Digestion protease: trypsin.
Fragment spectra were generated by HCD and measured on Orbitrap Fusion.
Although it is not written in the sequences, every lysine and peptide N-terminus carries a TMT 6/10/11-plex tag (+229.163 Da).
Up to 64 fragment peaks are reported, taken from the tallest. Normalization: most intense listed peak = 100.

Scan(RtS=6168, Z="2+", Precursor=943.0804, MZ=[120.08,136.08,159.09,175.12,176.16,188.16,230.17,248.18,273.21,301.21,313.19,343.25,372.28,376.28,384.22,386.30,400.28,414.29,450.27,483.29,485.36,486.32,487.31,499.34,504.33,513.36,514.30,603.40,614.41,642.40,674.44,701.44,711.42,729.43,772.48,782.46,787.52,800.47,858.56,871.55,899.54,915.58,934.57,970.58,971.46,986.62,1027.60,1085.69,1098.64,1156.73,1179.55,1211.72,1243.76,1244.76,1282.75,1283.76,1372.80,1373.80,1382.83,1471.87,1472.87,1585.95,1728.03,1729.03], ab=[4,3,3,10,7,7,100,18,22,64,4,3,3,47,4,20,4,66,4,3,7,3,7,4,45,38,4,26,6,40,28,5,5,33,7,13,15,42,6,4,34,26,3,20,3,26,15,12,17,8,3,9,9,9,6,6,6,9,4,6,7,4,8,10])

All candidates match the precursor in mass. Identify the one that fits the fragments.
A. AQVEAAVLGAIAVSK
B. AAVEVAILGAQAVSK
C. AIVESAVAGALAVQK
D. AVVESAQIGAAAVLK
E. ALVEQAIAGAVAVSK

C. Matched b and y ion counts: 2 for A, 2 for B, 25 for C, 7 for D and 8 for E.

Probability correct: 0.99
Peak identities: 230.17 tag ion, 414.29 b2, 301.21 b1, 376.28 y1, 504.33 y2, 800.47 b6, 642.40 b4, 513.36 b3, 899.54 b7, 729.43 b5, 674.44 y4, 986.62 y8, 915.58 y7, 603.40 y3, 273.21 a1, 386.30 a2, 970.58 b8, 1098.64 b10, 1027.60 b9, 787.52 y5, 782.46 b6-H2O, 1085.69 y9, 1244.76 y11 isotope, 1211.72 b11, 1373.80 y12 isotope, 1243.76 y11, 1156.73 y10, 772.48 a6, 485.36 a3, 1472.87 y13 isotope, 487.31 y2-NH3, 858.56 y6, 1283.76 b12 isotope, 1372.80 y12, 614.41 a4, 1282.75 b12, 1471.87 y13, 701.44 a5, 711.42 b5-H2O, 871.55 a7, 313.19 int(AGAL), 934.57 precursor-NH3++, 486.32 y2-H2O